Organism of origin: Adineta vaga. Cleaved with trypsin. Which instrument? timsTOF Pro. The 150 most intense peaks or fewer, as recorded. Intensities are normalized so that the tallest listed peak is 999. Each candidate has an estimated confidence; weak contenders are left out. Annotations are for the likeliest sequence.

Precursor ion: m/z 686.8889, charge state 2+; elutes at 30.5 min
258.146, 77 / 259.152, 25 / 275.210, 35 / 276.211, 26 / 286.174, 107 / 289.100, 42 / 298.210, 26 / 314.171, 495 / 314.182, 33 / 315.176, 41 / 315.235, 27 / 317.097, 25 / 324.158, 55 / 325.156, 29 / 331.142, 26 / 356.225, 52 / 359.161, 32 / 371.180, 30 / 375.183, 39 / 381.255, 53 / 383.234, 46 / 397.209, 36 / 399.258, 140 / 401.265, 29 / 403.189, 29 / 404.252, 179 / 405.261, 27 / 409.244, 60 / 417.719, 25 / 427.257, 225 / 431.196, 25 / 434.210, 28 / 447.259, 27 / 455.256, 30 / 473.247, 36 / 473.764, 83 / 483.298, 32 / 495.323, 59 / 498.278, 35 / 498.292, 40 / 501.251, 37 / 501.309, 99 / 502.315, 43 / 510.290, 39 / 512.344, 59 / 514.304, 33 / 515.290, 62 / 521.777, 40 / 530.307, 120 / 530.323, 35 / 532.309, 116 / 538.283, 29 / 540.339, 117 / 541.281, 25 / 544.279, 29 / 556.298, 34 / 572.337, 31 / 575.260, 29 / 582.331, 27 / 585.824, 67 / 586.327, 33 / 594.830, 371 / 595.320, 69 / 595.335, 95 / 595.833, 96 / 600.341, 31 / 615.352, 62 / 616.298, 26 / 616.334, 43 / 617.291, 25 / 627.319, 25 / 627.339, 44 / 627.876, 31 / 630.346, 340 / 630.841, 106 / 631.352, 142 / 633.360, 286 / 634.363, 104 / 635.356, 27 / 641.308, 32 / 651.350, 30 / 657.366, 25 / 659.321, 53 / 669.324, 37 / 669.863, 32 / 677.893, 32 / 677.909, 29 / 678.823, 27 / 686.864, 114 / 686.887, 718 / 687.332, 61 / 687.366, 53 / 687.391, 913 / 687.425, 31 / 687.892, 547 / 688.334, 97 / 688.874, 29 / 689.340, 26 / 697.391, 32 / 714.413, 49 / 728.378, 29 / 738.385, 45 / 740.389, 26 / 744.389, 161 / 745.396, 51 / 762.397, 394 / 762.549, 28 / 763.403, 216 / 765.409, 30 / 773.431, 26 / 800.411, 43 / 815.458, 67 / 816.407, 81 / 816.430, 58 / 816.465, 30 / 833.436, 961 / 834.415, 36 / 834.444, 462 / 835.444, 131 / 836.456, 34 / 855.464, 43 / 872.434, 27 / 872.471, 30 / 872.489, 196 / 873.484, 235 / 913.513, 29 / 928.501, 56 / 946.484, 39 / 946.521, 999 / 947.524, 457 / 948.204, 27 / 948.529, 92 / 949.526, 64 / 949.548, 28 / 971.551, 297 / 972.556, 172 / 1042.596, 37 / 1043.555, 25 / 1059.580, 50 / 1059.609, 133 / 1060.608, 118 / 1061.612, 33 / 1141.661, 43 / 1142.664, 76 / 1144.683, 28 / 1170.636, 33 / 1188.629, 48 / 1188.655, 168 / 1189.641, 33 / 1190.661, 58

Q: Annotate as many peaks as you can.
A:
404.252: y3 +KEK
532.309: y4 +Q
633.360: y5 +T
762.397: y6 +E
833.436: y7 +A
946.521: y8 +L
473.764: y8++
1059.609: y9 +I
530.307: y9++
1188.655: y10 +E
594.830: y10++
630.346: y11++ +A
314.171: b3 +LAE
427.257: b4 +I
540.339: b5 +L
258.146: y2-H2O
514.304: y4-H2O
515.290: y4-NH3
615.352: y5-H2O
616.334: y5-NH3
744.389: y6-H2O
816.407: y7-NH3
928.501: y8-H2O
1170.636: y10-H2O
585.824: y10-H2O++
409.244: b4-H2O
286.174: a3
399.258: a4
512.344: a5
686.887: precursor++
315.176: b3 iso1
586.327: y10-H2O++ iso1
595.335: y10++ iso1
595.833: y10++ iso2
630.841: y11++ iso1
634.363: y5 iso1
687.391: precursor++ iso1
687.892: precursor++ iso2
745.396: y6-H2O iso1
763.403: y6 iso1
834.444: y7 iso1
835.444: y7 iso2
947.524: y8 iso1
948.529: y8 iso2
949.526: y8 iso3
1060.608: y9 iso1
1061.612: y9 iso2

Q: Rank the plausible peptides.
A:
  LAEILAETQKEK (confidence 99%)

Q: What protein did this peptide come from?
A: V-type proton ATPase subunit H (EDS130_LOCUS11174, A0A814BI31, Adineta ricciae), residues 276 to 287.

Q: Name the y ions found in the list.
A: y3, y4, y5, y6, y7, y8, y9, y10 and y11.

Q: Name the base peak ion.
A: m/z 946.521 = y8; the last 8 residues (LAETQKEK), charge 1+.